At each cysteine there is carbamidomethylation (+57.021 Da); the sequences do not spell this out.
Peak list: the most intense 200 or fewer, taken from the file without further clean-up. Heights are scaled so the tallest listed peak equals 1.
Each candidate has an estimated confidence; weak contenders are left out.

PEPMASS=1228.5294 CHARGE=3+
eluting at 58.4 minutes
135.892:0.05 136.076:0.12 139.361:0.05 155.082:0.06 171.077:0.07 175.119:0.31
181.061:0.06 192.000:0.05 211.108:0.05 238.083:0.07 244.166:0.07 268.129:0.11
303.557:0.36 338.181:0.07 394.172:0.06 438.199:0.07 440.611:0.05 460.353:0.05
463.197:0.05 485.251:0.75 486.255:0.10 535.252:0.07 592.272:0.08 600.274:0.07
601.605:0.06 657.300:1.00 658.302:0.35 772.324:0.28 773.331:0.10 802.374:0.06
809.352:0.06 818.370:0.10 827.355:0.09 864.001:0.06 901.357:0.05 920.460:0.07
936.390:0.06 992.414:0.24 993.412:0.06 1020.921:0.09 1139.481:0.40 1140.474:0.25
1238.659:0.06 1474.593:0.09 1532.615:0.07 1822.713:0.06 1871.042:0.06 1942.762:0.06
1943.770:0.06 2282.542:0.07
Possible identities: {"GSQGSQGPAGPP(+15.99)GP(+15.99)P(+15.99)GPP(+15.99)GPP(+15.99)GPSGGGYDFGYDGDFYR": "outside chance, 15%", "GSQGSQGPAGP(+15.99)P(+15.99)GPP(+15.99)GPP(+15.99)GPP(+15.99)GPSGGGYDFGYDGDFYR": "outside chance, 15%"}
The fragments leave the site open.
Ion assignments (first sequence):
ion	m/z
imm Y	136.076
internal GP	155.082
internal P(+15.99)G	171.077
y1	175.119
internal PP(+15.99)	211.108
internal GPP(+15.99)	268.129
y2	338.181
internal P(+15.99)GPP(+15.99)G	438.199
y3	485.251
y3+i	486.255
internal P(+15.99)GPP(+15.99)GP	535.252
y4	600.274
y5	657.300
y5+i	658.302
y6	772.324
y6+i	773.331
b10-H2O	809.352
b10	827.355
y8	992.414
y8+i	993.412
y9	1139.481
y12	1474.593
y18	1942.762
y18+i	1943.770

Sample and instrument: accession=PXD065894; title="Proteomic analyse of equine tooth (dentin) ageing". Species of origin: Equus caballus. Sample details: material: dentin. The protein sample was treated with trypsin for digestion. Mass spectrometer used: Q Exactive HF.